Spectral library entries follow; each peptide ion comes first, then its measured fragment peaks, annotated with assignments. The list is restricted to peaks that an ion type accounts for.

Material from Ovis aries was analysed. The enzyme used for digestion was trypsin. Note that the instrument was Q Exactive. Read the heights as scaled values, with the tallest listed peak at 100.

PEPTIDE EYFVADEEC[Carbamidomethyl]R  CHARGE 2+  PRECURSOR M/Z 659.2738
102.056	21	a1
120.081	100	immonium F
136.076	69	immonium Y
175.119	94	y1
265.118	71	a2
293.112	41	b2
335.147	13	y2
440.179	9	b3
593.234	34	y4
708.263	26	y5
779.297	97	y6
878.366	34	y7
1025.433	33	y8
Estimated confidence: 99%

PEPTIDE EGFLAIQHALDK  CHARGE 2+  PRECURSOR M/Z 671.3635
110.072	4	immonium H
120.081	19	immonium F
129.102	36	y1-H2O
130.086	33	y1-NH3
147.113	53	y1
244.129	8	y2-H2O
245.112	6	y2-NH3
262.140	58	y2
375.224	26	y3
448.255	31	y8++
583.324	12	y5
711.385	5	y6
824.450	11	y7
939.505	20	a9
949.492	6	b9-H2O
967.503	100	b9
1080.587	15	b10
1195.607	12	b11
1341.726	44	p
Estimated confidence: 99%

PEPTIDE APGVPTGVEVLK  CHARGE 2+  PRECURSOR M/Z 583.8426
84.045	3	immonium E-H2O
84.081	10	immonium K-NH3
86.097	27	immonium L/I
102.055	3	immonium E
129.102	25	y1-H2O
130.087	7	y1-NH3
141.102	19	a2
147.113	10	y1
155.081	27	int PG
169.097	20	b2
197.128	3	int VP
199.107	3	int PT
226.119	46	b3
254.150	19	int PGV
256.129	5	int PTG
260.197	6	y2
297.192	54	a4
325.187	15	b4
355.199	10	int GVPT
359.265	3	y3
385.209	3	int GVEV
484.239	23	int PTGVE
488.306	5	y4
644.401	8	y6
745.441	6	y7
824.487	2	y8-H2O
842.499	100	y8
998.592	5	y10
Estimated confidence: 99%

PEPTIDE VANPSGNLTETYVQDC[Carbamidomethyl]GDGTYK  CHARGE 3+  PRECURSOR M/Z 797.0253
171.113	40	b2
185.093	24	int PS
228.135	12	int NL
237.124	16	int TY-CO
244.093	12	int QD
265.119	13	int TY
285.158	28	b3
310.177	22	y2
333.086	12	int DC[Carbamidomethyl]G
356.158	23	int NPSG
450.233	17	y4-H2O
468.245	61	y4
583.278	32	y5
623.284	15	b7-NH3
640.296	64	b7
736.364	12	b8-NH3
753.389	22	b8
800.325	71	y7
915.350	100	y8
1025.393	60	y9-H2O
1026.382	77	y9-NH3
1043.404	65	y9
1066.516	21	b11-H2O
1142.478	66	y10
1247.584	9	b12
1305.536	14	y11
Estimated confidence: 99%